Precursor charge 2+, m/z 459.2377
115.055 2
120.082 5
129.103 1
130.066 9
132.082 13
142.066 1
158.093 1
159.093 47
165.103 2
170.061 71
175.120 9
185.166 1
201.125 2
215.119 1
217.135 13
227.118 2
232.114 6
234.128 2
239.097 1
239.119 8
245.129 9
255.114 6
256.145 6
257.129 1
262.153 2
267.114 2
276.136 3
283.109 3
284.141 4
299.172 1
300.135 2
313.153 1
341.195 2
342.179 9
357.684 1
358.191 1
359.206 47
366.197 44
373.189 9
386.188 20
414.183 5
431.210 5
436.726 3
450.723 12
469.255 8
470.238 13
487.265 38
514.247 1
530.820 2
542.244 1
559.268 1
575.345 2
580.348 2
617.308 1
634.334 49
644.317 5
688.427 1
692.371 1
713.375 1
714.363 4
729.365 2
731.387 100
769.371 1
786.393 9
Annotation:
175.12  y1 +R
262.15  y2 +S
359.21  y3 +P
487.27  y4 +Q
634.33  y5 +F
731.39  y6 +P
366.20  y6 2+
284.14  b2 +WP
431.21  b3 +F
559.27  b4 +Q
158.09  y1-NH3
341.20  y3-H2O
342.18  y3-NH3
469.26  y4-H2O
470.24  y4-NH3
617.31  y5-NH3
713.38  y6-H2O
714.36  y6-NH3
357.68  y6-NH3 2+
542.24  b4-NH3
256.15  a2
450.72  parent-NH3 2+
217.14  internal-PF-CO
245.13  internal-PF
276.14  internal-FQ
313.15  internal-QPS
373.19  internal-PFQ
120.08  imm. F
159.09  imm. W
Sequence: WPFQPSR
Conf.: 0.99
Mods: none
Molecular formula: C44H60N12O10
Precursor error: +5.8 ppm
Bond coverage: 6 of 6
Stretches of unproven order: none

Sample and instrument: This one is from Homo sapiens. Proteolysis: trypsin. Fragmentation | HCD.